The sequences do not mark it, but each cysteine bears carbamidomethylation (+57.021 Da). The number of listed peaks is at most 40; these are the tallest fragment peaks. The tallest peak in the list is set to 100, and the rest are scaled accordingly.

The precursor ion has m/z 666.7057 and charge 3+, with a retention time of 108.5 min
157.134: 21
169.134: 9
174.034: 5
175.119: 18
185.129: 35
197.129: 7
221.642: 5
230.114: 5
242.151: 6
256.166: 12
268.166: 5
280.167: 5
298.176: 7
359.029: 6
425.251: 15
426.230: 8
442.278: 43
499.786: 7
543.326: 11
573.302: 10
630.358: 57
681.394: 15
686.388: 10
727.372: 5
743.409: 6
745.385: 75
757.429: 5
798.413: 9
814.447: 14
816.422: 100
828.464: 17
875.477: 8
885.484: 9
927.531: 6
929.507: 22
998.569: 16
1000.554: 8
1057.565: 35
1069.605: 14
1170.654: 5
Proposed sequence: LAAPVTQFLGAIADSTPGLR
Certainty: 99%
PTMs: none; Elemental formula: C90H148N24O27; Theoretical neutral mass: 1997.0946 Da; Intensity explained: 90%; From protein: Peptidase M20 dimerisation domain-containing protein (CHLRE_06g271700v5, A0A2K3DNF2); Protein positions: 309-328; Protein's organism: Chlamydomonas reinhardtii; Neutral mass: 1997.095 Da; Stretches of unproven order: L1-A2, P4-Q7, P17-L19
Peak labels:
* 175.119 = y1
* 442.278 = y4
* 221.642 = y4^2
* 543.326 = y5
* 630.358 = y6
* 745.385 = y7
* 816.422 = y8
* 929.507 = y9
* 1057.565 = y11
* 1170.654 = y12
* 185.129 = b2
* 256.166 = b3
* 681.394 = b7
* 828.464 = b8
* 998.569 = b10
* 1069.605 = b11
* 425.251 = y4-NH3
* 727.372 = y7-H2O
* 798.413 = y8-H2O
* 814.447 = y16-H2O^2
* 157.134 = a2
* 169.134 = int. PV-CO
* 197.129 = int. PV
* 230.114 = int. TQ
* 242.151 = int. LGA
* 268.166 = int. APV
* 280.167 = int. PVT-H2O
* 298.176 = int. PVT
* 573.302 = int. PVTQF
* 686.388 = int. PVTQFL

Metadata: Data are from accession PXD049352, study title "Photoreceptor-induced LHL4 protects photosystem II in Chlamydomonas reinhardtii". The sample derives from Chlamydomonas reinhardtii. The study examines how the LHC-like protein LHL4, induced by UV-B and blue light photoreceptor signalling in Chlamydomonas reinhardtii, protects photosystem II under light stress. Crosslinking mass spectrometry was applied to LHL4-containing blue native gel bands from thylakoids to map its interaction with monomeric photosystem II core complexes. The proteins underwent trypsin digestion. MS used: Orbitrap Exploris 480.